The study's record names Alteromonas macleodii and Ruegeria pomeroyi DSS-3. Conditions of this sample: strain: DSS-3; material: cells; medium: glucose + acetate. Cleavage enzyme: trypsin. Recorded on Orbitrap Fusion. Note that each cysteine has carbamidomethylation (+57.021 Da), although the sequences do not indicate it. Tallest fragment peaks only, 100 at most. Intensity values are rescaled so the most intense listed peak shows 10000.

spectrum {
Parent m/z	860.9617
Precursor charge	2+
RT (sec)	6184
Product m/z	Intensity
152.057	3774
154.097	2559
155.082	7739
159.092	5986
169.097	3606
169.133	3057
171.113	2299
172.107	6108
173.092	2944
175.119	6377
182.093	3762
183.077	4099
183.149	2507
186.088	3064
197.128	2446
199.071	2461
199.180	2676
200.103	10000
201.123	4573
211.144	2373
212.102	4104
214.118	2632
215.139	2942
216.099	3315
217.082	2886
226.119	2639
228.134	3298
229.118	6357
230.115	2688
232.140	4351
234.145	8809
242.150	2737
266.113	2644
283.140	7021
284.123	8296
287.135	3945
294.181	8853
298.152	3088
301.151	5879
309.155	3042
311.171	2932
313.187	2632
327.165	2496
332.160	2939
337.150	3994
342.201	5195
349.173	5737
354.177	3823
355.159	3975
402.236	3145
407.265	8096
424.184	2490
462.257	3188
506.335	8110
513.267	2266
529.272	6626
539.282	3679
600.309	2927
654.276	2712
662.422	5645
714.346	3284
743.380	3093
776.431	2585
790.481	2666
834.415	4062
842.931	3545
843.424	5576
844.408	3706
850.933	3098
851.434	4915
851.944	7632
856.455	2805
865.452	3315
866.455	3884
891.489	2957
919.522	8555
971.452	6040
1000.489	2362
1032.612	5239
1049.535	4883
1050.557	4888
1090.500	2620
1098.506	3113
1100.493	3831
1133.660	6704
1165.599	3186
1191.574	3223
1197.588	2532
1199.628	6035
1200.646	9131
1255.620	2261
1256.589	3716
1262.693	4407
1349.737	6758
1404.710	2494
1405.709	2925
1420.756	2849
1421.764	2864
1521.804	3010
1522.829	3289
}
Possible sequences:
#1 QATASETIEQGVVLFK: 99%
PTMs: none
Elemental formula: C76H125N19O26
Theoretical neutral mass: 1719.9043 Da
Share of listed intensity explained: 33%
Bonds covered: 12 of 15
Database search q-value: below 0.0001
Organism: Ruegeria pomeroyi
Observed mass: 1719.909 Da
Stretches of unproven order: Q1-A2, G11-V12, F15-K16
Identified fragments: 172.107 (a2); 182.093 (b2-H2O); 183.077 (b2-NH3); 200.103 (b2); 283.140 (b3-H2O); 284.123 (b3-NH3); 294.181 (y2); 301.151 (b3); 354.177 (b4-H2O); 355.159 (b4-NH3); 407.265 (y3); 506.335 (y4); 662.422 (y6); 790.481 (y7); 851.944 (parent-H2O²⁺); 919.522 (y8); 1032.612 (y9); 1098.506 (b11-H2O); 1133.660 (y10); 1197.588 (b12-H2O); 1262.693 (y11); 1349.737 (y12); 1420.756 (y13); 1421.764 (y13 iso1); 1521.804 (y14)